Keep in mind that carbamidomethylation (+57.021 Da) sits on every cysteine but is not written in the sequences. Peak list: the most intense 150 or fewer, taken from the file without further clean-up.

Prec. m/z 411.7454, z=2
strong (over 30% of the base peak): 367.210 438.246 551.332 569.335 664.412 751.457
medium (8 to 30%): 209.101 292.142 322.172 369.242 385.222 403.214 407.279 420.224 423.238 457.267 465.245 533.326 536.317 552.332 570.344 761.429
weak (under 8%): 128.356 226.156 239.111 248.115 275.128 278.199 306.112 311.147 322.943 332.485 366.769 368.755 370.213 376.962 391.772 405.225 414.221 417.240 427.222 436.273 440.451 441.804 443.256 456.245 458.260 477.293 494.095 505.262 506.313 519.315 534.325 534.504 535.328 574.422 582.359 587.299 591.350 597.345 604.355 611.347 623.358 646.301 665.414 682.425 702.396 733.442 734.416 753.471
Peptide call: unidentified

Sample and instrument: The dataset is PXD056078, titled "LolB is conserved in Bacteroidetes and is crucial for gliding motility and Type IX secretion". Sample organism: Flavobacterium johnsoniae. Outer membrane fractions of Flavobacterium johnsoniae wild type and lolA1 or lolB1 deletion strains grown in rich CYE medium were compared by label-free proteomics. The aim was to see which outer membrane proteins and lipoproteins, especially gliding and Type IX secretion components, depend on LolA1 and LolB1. The digestion used trypsin. Instrument used: timsTOF Pro.